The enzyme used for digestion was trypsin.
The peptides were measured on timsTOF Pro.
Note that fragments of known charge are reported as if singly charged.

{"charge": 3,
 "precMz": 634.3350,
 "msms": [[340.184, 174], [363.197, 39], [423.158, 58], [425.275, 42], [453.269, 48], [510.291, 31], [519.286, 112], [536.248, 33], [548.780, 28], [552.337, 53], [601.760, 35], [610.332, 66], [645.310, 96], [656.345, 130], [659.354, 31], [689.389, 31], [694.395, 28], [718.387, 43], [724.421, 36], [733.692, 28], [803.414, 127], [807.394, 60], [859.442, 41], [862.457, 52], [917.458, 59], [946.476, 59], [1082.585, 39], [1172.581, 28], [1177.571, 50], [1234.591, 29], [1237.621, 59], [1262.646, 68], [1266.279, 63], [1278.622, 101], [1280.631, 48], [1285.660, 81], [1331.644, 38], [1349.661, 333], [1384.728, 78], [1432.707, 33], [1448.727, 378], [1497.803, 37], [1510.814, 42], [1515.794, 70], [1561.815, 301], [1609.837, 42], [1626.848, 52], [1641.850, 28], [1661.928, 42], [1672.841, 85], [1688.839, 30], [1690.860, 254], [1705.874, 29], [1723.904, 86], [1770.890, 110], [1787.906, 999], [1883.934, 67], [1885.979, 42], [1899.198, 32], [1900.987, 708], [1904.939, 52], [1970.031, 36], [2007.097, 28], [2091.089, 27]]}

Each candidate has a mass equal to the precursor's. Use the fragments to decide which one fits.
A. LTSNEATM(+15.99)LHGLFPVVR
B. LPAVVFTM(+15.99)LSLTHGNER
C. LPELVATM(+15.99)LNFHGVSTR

C, which is LPELVATM(+15.99)LNFHGVSTR.

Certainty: 99%
Fragment assignments: {"y3 +STR": 363.20, "y5 +GV": 519.29, "y6 +H": 656.35, "y7 +F": 803.41, "y8 +N": 917.46, "y10 +M(+15.99)L": 1177.57, "y11 +T": 1278.62, "y12 +A": 1349.66, "y13 +V": 1448.73, "y14 +L": 1561.82, "y15 +E": 1690.86, "y16 +P": 1787.91, "b3 +LPE": 340.18, "b4 +L": 453.27, "b5 +V": 552.34, "b7 +AT": 724.42, "y12-CH4SO": 1285.66, "y12-H2O": 1331.64, "y13-CH4SO": 1384.73, "y14-CH4SO": 1497.80, "y15-CH4SO": 1626.85, "y15-H2O": 1672.84, "y16-CH4SO": 1723.90, "y16-NH3": 1770.89, "a4": 425.28, "p": 1900.99, "internal PELVA": 510.29}